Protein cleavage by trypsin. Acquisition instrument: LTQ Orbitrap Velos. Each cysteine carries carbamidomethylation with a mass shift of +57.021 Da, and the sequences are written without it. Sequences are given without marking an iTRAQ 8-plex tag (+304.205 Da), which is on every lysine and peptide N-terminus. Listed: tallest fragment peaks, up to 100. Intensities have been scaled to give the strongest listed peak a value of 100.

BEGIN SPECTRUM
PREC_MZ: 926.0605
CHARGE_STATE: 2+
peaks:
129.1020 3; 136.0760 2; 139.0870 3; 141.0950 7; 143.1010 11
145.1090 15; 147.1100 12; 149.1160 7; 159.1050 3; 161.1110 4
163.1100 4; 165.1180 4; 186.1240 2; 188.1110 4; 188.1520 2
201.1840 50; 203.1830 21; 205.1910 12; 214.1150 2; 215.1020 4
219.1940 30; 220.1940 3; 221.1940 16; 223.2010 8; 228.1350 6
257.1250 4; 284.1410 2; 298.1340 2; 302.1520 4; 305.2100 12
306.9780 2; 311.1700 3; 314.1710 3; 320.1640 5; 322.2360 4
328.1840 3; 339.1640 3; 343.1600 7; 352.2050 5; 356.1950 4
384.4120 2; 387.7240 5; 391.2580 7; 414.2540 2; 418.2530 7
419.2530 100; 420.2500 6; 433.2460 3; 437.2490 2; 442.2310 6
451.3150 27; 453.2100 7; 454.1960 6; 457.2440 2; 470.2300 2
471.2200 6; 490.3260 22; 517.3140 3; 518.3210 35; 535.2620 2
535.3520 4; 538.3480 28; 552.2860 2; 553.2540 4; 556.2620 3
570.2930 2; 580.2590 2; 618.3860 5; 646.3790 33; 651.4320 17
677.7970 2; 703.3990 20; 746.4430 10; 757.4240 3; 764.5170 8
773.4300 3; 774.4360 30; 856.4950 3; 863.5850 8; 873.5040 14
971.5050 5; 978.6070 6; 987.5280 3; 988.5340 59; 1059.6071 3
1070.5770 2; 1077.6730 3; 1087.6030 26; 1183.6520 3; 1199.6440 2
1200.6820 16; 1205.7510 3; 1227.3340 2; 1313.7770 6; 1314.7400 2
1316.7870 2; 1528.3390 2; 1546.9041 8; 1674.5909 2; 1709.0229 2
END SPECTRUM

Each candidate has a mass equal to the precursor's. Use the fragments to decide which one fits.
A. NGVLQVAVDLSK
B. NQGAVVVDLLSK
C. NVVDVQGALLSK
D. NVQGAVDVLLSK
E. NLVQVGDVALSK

The peptide is NVQGAVDVLLSK (D). The counts of b and y ions that match are 7 for A, 12 for B, 9 for C, 17 for D and 6 for E.

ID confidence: 99%
Fragment annotation:
215.1020	internal VD
228.1350	internal VQ
257.1250	internal QGA
305.2100	tag ion
314.1710	internal VDV
328.1840	internal DVL
343.1600	internal GAVD
391.2580	a1
419.2530	b1
451.3150	y1
490.3260	a2
518.3210	b2
538.3480	y2
618.3860	a3
646.3790	b3
651.4320	y3
703.3990	b4
746.4430	a5
764.5170	y4
774.4360	b5
863.5850	y5
873.5040	b6
971.5050	b7-NH3
978.6070	y6
988.5340	b7
1059.6071	a8
1070.5770	b8-NH3
1077.6730	y7
1087.6030	b8
1183.6520	b9-NH3
1200.6820	b9
1313.7770	b10